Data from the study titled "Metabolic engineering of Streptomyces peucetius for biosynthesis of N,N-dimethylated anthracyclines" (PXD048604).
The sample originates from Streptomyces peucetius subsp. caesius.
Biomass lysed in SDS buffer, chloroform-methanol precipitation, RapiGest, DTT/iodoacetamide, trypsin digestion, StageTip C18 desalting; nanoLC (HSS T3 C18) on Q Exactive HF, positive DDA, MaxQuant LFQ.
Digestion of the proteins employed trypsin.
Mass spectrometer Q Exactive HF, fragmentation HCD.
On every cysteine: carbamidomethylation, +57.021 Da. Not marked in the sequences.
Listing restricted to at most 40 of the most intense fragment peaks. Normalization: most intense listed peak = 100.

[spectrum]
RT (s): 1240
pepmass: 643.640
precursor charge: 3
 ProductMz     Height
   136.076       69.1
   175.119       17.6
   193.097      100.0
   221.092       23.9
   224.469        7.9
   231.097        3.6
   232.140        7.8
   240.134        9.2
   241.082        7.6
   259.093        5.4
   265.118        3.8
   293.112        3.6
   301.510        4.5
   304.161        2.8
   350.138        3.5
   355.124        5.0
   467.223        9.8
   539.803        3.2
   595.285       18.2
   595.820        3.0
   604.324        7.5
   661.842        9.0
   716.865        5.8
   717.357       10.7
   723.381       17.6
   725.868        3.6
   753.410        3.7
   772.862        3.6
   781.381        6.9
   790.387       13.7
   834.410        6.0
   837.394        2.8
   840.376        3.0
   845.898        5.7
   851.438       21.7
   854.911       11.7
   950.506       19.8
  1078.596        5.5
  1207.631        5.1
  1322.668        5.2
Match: GYEEQDEKVQKQYER
Assignment confidence: secure
Mods: none
Calculated mass: 1927.8912 Da
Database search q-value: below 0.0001
Stretches of unproven order: G1-Y2
Assigned peaks: a2 at 193.097, immonium Y at 136.076, b2 at 221.092, y6 at 851.438, y7 at 950.506, y4 at 595.285, y1 at 175.119, y5 at 723.381, y12^2+ at 790.387, y13^2+ at 854.911, y11-17^2+ at 717.357, y3 at 467.223, y10^2+ at 661.842, int(EE-18) at 241.082, y9^2+ at 604.324, y12-18^2+ at 781.381, y6-17 at 834.410, y11-18^2+ at 716.865, y13-18^2+ at 845.898, y8 at 1078.596, int(EE) at 259.093, y10 at 1322.668, y9 at 1207.631, int(YE-28) at 265.118, y11^2+ at 725.868, int(YE) at 293.112, int(EE-28) at 231.097, b3 at 350.138, y8^2+ at 539.803, y9-17^2+ at 595.820, y2 at 304.161